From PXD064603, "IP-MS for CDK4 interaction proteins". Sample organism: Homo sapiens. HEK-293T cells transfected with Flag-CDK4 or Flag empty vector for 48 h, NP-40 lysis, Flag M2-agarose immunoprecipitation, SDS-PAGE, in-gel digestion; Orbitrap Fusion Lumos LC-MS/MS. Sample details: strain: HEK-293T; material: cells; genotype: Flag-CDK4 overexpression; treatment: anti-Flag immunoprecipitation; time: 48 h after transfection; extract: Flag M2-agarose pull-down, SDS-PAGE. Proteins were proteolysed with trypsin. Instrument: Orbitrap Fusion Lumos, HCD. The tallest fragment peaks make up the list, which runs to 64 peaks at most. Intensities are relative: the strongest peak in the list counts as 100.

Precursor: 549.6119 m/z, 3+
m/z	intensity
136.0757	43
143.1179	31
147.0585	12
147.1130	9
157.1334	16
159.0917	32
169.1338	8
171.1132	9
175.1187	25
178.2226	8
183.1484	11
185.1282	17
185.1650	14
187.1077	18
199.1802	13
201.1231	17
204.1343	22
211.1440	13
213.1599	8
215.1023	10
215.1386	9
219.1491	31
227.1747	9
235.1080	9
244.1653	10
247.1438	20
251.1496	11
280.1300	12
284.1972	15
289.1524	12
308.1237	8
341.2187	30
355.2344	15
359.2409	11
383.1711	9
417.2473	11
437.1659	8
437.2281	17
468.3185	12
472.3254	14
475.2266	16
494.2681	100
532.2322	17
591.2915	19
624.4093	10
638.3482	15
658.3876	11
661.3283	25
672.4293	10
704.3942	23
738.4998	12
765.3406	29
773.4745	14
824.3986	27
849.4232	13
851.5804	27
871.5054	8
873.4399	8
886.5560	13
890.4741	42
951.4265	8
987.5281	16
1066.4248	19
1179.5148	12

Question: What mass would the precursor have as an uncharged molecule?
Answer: 1645.814 Da [(m/z − 1.00728) × 3].

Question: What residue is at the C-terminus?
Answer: Lysine, written K.

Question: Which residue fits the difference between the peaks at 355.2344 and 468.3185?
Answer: Peak-to-peak difference 113.0841; matches leucine or isoleucine (L/I), residue mass 113.0841.

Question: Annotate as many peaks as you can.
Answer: 147.1130 y1 +K; 204.1343 y2 +G; 417.2473 y4 +NV; 765.3406 y6 +C(+57.02)M(+57.02); 383.1711 y6^2; 1066.4248 y9 +DDA; 1179.5148 y10 +L; 171.1132 b2 +GI; 284.1972 b3 +I; 355.2344 b4 +A; 468.3185 b5 +I; 187.1077 y2-NH3; 143.1179 a2

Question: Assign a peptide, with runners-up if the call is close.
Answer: GIIAILDDAC(+57.02)M(+57.02)NVGK 90%

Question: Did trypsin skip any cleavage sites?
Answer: Missed sites: 0.